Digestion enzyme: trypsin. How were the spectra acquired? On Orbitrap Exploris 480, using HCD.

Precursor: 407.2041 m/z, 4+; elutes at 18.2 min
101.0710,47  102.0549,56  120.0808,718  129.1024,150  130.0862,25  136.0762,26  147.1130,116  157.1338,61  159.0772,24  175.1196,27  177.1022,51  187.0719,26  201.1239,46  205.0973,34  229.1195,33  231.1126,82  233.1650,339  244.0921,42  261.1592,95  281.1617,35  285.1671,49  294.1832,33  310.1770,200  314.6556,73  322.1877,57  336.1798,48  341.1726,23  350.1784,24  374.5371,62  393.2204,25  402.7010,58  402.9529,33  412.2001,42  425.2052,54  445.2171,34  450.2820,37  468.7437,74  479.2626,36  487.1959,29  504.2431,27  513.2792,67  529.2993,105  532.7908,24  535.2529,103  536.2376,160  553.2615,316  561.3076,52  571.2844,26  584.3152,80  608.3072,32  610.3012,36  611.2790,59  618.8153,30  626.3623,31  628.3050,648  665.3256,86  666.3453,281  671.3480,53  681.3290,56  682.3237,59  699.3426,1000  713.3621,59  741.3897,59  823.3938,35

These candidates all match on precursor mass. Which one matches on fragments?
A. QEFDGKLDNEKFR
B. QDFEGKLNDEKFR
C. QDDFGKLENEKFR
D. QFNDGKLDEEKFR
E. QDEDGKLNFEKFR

D, namely QFNDGKLDEEKFR.

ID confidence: 99%
Fragment matches:
* 175.12 = y1
* 322.19 = y2
* 450.28 = y3
* 823.39 = y6
* 412.20 = y6^2+
* 468.74 = y7^2+
* 532.79 = y8^2+
* 561.31 = y9^2+
* 374.54 = y9^3+
* 618.82 = y10^2+
* 281.16 = y4-H2O^2+
* 610.30 = y10-NH3^2+
* 487.20 = b4-H2O
* 101.07 = a1
* 402.70 = precursor-H2O^4+
* 102.05 = imm. E
* 120.08 = imm. F
* 402.95 = precursor-H2O^4+ iso1